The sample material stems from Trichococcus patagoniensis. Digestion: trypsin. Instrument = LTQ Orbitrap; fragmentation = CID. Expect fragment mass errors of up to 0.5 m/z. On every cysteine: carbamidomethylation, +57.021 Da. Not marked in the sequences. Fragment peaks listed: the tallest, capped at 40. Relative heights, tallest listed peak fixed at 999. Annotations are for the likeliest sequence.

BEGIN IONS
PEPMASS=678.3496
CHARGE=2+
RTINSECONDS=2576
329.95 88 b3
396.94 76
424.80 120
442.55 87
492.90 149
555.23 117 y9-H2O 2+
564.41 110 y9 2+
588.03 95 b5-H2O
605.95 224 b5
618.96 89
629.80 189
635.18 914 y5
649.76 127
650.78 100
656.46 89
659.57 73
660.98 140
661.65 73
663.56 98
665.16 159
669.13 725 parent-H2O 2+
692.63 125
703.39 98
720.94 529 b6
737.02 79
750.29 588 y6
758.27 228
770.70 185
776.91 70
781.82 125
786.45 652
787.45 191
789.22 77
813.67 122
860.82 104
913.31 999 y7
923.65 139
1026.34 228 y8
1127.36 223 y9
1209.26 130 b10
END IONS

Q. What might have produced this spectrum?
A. IDTLYDPPFFK
P(correct): 99%

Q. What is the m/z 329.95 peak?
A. The signal at m/z 329.95 is annotated b3: the first 3 residues (IDT), charge 1+.

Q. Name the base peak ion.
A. Peak at m/z 913.31, assigned y7: the last 7 residues (YDPPFFK), charge 1+.

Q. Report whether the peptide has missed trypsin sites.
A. The peptide contains none.

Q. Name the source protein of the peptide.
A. Oligopeptide transport system ATP-binding protein (C8U37_10837, A0A2T5IKZ8), residues 296 to 306.